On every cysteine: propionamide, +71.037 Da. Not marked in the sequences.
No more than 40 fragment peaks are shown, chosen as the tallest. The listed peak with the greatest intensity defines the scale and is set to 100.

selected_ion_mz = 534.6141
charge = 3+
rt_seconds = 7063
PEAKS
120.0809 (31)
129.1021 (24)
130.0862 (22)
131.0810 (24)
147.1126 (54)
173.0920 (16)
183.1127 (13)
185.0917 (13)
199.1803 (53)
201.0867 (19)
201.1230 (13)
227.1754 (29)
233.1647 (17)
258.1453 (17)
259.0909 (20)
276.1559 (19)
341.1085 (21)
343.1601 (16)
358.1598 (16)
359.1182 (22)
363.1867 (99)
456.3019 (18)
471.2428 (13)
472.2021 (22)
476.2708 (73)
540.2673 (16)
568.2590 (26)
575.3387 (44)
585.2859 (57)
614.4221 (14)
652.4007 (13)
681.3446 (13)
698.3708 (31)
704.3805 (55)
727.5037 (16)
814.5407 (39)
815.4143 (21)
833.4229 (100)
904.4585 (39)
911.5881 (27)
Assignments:
129.10,y1-H2O
130.09,y1-NH3
147.11,y1
173.09,y3-H2O²⁺
183.11,int. LS-H2O
199.18,a2
201.09,int. AE
201.12,int. LS
227.18,b2
258.15,y2-H2O
259.09,int. EE
276.16,y2
341.11,int. EDN-H2O
343.16,int. DNL
358.16,int. LED
359.12,int. EDN
363.19,y3
471.24,b4
472.20,int. LEDN
476.27,y4
568.26,b5-NH3
575.34,y5
585.29,b5
681.34,b6-NH3
698.37,b6
704.38,y6
815.41,y7-H2O
833.42,y7
904.46,y8
First choice: LLEDNLAEEVLSEK
Probability correct: 0.99
Chemical formula: C69H116N16O27
Explained intensity: 81%
Neutral mass: 1600.820 Da
Residues whose order the peaks leave open: E3-D4

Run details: Experimental condition: method: Q Exactive HF. Protein cleavage by trypsin. Fragmented using HCD.